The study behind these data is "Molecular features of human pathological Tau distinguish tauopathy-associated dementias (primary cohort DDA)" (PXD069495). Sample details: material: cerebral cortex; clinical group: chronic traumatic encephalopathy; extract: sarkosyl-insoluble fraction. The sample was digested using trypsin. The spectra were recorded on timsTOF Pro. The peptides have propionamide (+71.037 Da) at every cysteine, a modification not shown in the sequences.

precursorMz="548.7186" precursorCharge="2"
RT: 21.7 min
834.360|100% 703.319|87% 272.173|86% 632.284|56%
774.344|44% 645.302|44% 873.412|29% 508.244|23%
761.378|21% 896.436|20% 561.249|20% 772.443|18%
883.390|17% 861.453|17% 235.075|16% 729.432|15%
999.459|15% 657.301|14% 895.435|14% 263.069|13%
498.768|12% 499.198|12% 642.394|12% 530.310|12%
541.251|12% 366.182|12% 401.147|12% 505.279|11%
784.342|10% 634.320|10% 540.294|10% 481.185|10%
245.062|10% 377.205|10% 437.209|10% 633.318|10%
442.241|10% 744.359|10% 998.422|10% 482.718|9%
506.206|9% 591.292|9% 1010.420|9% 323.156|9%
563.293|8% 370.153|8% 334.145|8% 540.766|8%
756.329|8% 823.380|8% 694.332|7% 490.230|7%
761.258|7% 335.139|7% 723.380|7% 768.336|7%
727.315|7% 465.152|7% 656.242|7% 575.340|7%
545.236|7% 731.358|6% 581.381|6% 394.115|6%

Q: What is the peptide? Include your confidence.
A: N[Deamidated]M[Oxidation]MAACDPR
Estimated confidence: firm

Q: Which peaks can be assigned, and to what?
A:
272.17	y2
561.25	y4
632.28	y5
703.32	y6
834.36	y7
263.07	b2
394.12	b3
465.15	b4
245.06	b2-H2O
401.15	b4-CH4SO
761.26	b7-CH4SO
235.08	a2

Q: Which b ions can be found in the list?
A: b2, b3 and b4.

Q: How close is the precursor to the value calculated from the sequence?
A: Taking 548.7146 as the calculated m/z, the error equals +7.2 ppm.

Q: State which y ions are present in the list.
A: y2, y4, y5, y6 and y7.